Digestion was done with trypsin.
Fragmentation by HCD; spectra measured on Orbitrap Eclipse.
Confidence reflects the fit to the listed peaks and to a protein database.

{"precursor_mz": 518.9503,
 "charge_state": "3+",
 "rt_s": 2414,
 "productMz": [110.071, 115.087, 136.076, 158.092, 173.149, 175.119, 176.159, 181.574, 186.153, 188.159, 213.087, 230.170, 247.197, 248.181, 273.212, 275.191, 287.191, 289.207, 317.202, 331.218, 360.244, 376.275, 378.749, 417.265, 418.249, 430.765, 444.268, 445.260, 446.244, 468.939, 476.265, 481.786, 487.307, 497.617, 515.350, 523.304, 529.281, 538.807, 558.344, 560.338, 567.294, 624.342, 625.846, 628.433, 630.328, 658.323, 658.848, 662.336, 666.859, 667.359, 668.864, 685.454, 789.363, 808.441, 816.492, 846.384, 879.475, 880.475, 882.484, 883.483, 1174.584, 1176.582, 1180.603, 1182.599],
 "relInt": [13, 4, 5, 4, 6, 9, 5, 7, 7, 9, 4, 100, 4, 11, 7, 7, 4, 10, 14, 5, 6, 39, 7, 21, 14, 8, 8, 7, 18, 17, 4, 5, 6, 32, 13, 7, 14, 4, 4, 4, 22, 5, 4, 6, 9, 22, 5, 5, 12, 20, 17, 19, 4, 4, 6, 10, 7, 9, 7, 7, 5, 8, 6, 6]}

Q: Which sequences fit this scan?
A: (tmt)-SEM(ox)EMGLRK(tmt)
Certainty: 0.98

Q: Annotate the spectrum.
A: y1+ = 376.28, y5++ = 417.27, y6++ = 481.79, b1+ = 317.20, b2+ = 446.24, y2-NH3+ = 515.35, y3-NH3+ = 628.43, y4-NH3+ = 685.45, y5-NH3+ = 816.49, b3-CH4SO+ = 529.28, b4-CH4SO+ = 658.32, b5-CH4SO+ = 789.36, b6-CH4SO+ = 846.38, a1+ = 289.21, a2+ = 418.25, precursor-CH4SO+++ = 497.62, cleaved tag = 230.17

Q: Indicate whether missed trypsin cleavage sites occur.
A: 1 found, after R8.

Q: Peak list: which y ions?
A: y1, y5 and y6.

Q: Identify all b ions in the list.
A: b1 and b2.

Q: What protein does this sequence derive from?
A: Hexokinase-1 (Hk1, P17710), residues 549 to 557.